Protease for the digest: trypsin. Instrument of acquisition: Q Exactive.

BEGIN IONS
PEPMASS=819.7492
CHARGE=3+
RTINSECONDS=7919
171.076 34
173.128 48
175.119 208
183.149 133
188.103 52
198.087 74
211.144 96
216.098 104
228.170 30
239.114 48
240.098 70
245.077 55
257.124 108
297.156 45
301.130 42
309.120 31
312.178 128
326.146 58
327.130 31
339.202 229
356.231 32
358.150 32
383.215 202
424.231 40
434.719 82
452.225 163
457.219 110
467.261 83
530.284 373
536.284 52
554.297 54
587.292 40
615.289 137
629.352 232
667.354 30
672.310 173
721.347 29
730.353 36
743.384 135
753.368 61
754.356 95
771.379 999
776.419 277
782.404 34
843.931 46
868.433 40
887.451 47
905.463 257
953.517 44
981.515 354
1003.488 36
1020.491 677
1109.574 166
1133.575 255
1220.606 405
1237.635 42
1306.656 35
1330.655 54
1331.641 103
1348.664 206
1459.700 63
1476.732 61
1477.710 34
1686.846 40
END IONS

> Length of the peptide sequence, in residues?
The peptide is 21 residues long.

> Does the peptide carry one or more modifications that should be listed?
Nope.

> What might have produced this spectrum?
NTVHYGVPIQQSIDEFVFAHR [near certain]

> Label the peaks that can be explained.
175.119 [y1+] | 312.178 [y2+] | 383.215 [y3+] | 530.284 [y4+] | 629.352 [y5+] | 776.419 [y6+] | 905.463 [y7+] | 1020.491 [y8+] | 1133.575 [y9+] | 1220.606 [y10+] | 1348.664 [y11+] | 1476.732 [y12+] | 1686.846 [y14+] | 843.931 [y14++] | 216.098 [b2+] | 452.225 [b4+] | 615.289 [b5+] | 672.310 [b6+] | 771.379 [b7+] | 868.433 [b8+] | 434.719 [b8++] | 981.515 [b9+] | 1109.574 [b10+] | 1237.635 [b11+] | 887.451 [y7-H2O+] | 1330.655 [y11-H2O+] | 1331.641 [y11-NH3+] | 1459.700 [y12-NH3+] | 730.353 [y12-NH3++] | 198.087 [b2-H2O+] | 297.156 [b3-H2O+] | 753.368 [b7-H2O+] | 754.356 [b7-NH3+] | 1306.656 [b12-H2O+] | 188.103 [a2+] | 424.231 [a4+] | 587.292 [a5+] | 743.384 [a7+] | 953.517 [a9+] | 183.149 [PI-CO internal] | 211.144 [PI internal] | 245.077 [DE internal] | 257.124 [QQ internal] | 301.130 [HY internal] | 339.202 [PIQ internal] | 358.150 [HYG internal] | 457.219 [VHYG internal] | 467.261 [PIQQ internal] | 554.297 [PIQQS internal]

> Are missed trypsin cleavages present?
No, none.